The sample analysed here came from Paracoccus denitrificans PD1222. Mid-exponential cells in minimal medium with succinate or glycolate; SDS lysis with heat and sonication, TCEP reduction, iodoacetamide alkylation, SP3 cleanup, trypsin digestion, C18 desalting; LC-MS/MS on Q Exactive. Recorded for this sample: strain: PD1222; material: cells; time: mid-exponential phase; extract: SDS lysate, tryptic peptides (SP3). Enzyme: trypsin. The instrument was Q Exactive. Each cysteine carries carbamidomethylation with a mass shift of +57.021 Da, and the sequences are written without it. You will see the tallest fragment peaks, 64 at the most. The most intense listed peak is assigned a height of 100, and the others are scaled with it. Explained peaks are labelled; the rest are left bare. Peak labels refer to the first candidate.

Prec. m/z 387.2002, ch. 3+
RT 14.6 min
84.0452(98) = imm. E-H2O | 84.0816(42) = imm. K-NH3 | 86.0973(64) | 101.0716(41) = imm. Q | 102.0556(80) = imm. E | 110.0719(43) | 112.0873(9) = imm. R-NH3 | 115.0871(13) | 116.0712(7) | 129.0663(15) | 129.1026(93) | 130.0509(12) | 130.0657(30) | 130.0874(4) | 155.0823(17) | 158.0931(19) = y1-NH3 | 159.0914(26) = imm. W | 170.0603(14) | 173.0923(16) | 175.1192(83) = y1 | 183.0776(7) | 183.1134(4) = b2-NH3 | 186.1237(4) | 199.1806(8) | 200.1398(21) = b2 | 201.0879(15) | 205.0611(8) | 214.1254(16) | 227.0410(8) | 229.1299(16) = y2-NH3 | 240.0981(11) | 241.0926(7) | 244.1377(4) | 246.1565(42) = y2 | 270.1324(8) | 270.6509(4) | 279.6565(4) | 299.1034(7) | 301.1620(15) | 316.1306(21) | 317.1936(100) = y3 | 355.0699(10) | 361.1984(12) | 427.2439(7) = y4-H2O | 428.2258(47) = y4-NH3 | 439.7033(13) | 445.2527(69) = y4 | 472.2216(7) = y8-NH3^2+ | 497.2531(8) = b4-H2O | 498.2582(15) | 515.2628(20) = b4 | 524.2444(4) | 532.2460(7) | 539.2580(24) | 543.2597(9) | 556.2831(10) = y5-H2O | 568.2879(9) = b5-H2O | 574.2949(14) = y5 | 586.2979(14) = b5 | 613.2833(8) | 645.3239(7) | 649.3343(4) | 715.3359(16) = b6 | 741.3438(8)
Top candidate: AKWEAEQAAR
Estimated confidence: very high
Molecular formula: C50H78N16O16 | Calculated monoisotopic mass: 1158.5782 Da | Explained intensity: 57% | Bonds covered: 7 of 9 | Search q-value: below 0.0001 | Protein match: Helicase domain protein (Pden_1828, A1B331) | Order not shown by the fragments: A1-K2, W3-E4